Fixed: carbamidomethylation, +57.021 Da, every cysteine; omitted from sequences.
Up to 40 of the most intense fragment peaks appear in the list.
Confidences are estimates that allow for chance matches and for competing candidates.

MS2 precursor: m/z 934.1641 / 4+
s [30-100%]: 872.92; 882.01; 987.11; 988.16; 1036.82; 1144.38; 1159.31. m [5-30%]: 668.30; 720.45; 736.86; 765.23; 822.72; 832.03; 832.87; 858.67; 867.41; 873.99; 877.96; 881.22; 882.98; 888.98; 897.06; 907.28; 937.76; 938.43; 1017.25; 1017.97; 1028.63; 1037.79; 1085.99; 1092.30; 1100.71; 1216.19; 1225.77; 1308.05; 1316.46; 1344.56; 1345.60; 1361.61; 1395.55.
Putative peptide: CVCKHPYTGPSCSQVVPVCRPNPCQNGATCSR
Confidence in the match: fairly confident, 90%
Lower-ranked matches: none
Mods: only the fixed ones; Molecular formula: C150H241N51O49S6; Mass error: +0.4 ppm; Explained intensity: 49%; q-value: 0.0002; Taxon: Homo sapiens; Neutral mass: 3732.627 Da; Residues whose order the peaks leave open: C1-V2, C3-H5, P6-Y7, P10-C12, P17-R20, P21-R32
Peak identities:
1361.61	y12
937.76	y16^2+
987.11	y17^2+
1036.82	y18^2+
1100.71	y19^2+
1144.38	y20^2+
1316.46	y23^2+
877.96	y23^3+
897.06	y24^3+
1395.55	y25^2+
1017.25	y27^3+
1159.31	y30^3+
832.03	b14^2+
668.30	b5-NH3
765.23	y7 or b6-NH3
1344.56	y24^2+ or y12-NH3

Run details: This sample is of Homo sapiens origin. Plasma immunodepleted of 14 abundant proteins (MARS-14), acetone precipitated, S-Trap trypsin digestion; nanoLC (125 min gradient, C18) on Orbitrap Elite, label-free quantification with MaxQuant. The sample: material: blood plasma, immunodepleted of 14 abundant proteins. Proteolytic enzyme: trypsin. The spectra come from LTQ Orbitrap Elite, and fragmentation was by CID. Fragment masses are of low resolution, good to about 0.5 m/z.